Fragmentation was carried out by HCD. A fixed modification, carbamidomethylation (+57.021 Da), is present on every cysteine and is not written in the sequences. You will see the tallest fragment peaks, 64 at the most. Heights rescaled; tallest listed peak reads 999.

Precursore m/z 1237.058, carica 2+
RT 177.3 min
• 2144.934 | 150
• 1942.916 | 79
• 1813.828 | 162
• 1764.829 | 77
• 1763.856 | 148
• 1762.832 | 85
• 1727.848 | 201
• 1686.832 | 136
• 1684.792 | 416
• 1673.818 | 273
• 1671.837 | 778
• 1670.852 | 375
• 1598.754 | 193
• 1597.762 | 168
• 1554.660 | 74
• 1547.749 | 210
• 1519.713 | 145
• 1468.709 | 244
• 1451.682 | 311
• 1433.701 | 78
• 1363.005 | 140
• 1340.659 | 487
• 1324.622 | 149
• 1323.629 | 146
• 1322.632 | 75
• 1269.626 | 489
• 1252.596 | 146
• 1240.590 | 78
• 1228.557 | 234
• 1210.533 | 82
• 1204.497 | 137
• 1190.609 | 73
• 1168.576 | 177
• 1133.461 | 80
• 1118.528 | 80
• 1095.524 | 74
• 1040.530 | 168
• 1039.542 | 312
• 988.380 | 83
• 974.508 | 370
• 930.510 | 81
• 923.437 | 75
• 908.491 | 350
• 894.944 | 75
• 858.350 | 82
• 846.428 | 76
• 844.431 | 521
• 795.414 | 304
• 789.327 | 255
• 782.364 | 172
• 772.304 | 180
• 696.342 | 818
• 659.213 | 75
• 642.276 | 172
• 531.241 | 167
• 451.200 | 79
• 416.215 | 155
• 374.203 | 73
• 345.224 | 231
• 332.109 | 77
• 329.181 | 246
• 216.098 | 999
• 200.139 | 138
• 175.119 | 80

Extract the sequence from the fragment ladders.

With a charge of 2+, the precursor at m/z 1237.058 amounts to 2472.101 Da as a neutral molecule.

Start at 19.018 (water plus a proton) and follow the y series from the C-terminus:
y 374.203: +355.185 = a gap (residues unknown)
y 696.342: +322.139 = a gap (residues unknown)
y 795.414: +99.072 = V
y 908.491: +113.077 = L/I
y 1039.542: +131.051 = M
y 1168.576: +129.034 = E
y 1269.626: +101.050 = T
y 1340.659: +71.033 = A
y 1468.709: +128.050 = Q
y 1597.762: +129.053 = E
y 1684.792: +87.030 = S
y 1813.828: +129.036 = E
y 2144.934: +331.106 = a gap (residues unknown)
Delta (MH+ - last y): 328.17 = a gap (residues unknown)

b series, read from the N-terminus, starting from a proton (1.007):
b2 216.098: +215.091 = possibly N + T, or Q + S (order not shown)
b3 329.181: +113.083 = L/I
b4 416.215: +87.034 = S
b5 531.241: +115.026 = D
b7 789.327: +258.086 = possibly E + E
b 1133.461: +344.134 = a gap (residues unknown)
b 1204.497: +71.036 = A

b 531.241 plus y 1813.828 differs from the neutral mass plus two protons by 129.05 = E

Partial sequence: [215.091 Da]LSDEESEQATEMLV[322.139 Da][355.185 Da]. L is written for L/I.

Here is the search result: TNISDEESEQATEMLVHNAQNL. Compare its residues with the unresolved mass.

The gap of 215.091 is TN, calculated 215.091.
The gap of 322.139 is HNA, calculated 322.139.
The gap of 355.185 is QNL, calculated 355.186.
The whole peptide comes to 2472.107 Da, against 2472.101 measured.

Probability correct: 0.99
Peak identities: 374.203 -> y3 | 696.342 -> y6 | 795.414 -> y7 | 908.491 -> y8 | 1039.542 -> y9 | 1168.576 -> y10 | 1269.626 -> y11 | 1340.659 -> y12 | 1468.709 -> y13 | 1597.762 -> y14 | 1684.792 -> y15 | 1813.828 -> y16 | 2144.934 -> y19 | 216.098 -> b2 | 329.181 -> b3 | 416.215 -> b4 | 531.241 -> b5 | 789.327 -> b7 | 1133.461 -> b10 | 1204.497 -> b11 | 1252.596 -> y11-NH3 | 1323.629 -> y12-NH3 | 1451.682 -> y13-NH3 | 642.276 -> b6-H2O | 772.304 -> b7-NH3 | 858.350 -> b8-H2O | 988.380 -> b9-NH3 | 1228.557 -> precursor-NH3++ | 332.109 -> int. SDE | 1324.622 -> y12-NH3 13C | 1598.754 -> y14 13C